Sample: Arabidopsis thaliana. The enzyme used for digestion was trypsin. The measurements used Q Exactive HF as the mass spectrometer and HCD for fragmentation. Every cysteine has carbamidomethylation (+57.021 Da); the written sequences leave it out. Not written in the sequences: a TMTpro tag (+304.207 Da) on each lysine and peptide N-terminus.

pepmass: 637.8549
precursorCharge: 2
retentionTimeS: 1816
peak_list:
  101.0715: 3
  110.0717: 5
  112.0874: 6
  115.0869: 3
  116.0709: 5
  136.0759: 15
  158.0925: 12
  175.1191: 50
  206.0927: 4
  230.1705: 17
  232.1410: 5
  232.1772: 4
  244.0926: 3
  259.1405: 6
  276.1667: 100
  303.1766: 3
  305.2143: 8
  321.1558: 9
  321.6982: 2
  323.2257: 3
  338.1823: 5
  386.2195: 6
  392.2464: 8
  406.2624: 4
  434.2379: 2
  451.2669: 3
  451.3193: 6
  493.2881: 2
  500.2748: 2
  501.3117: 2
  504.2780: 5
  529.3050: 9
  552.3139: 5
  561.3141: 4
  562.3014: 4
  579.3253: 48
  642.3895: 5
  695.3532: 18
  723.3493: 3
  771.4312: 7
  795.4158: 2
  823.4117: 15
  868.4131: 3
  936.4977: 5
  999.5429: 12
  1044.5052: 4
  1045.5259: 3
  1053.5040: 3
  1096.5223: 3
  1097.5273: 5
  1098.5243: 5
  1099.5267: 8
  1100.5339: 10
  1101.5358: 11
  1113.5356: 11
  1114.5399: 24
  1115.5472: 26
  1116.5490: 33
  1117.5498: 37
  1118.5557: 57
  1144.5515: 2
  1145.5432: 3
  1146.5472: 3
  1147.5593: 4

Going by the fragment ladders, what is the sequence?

The precursor's neutral mass is 1273.695 Da, given m/z 637.8549 and charge 2+.

y series | from C-terminus | start H2O + H+ (19.018):
y1 175.1191: +156.1013 = R
y2 276.1667: +101.0476 = T
y4 504.2780: +228.1113 = perhaps D + L/I, or E + V, or M + P (order unknown)
MH+ minus the last y ion: 770.42 = residues not identified by this step

b series, reading in from the N-terminus, initial value a proton (1.007):
b1 392.2464: +391.2391 = S with the terminal +304.21
b2 529.3050: +137.0586 = H
b3 642.3895: +113.0845 = L/I
b4 771.4312: +129.0417 = E
b6 999.5429: +228.1117 = perhaps D + L/I, or E + V, or M + P (order unknown)
Beyond the last b ion, up to the whole peptide (MH+, less water): 257.15 = perhaps R + T (order unknown)

Together the steps give SHLE[gap 228.1117]TR, with each open stretch written as its mass. Mass does not tell L from I, so L stands for either.

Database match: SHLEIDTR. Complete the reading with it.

ID weighs 228.111, for the gap of 228.1117.
The whole peptide comes to 1273.695 Da, against 1273.695 measured.

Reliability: very high
Fragment annotation:
- immonium H, 110.0717
- immonium R-NH3, 112.0874
- y1-NH3, 158.0925
- y1, 175.1191
- y2-NH3, 259.1405
- y2, 276.1667
- cleaved tag, 305.2143
- b4²⁺, 386.2195
- b1, 392.2464
- b6²⁺, 500.2748
- a2, 501.3117
- y4, 504.2780
- b2, 529.3050
- b3, 642.3895
- b4, 771.4312
- b6, 999.5429
Likely also present: TSSDQLYR [z=2] - y2 338.1823, y3 451.2669, y4 579.3253, b4 695.3532, b5 823.4117, y7 868.4131, b6 936.4977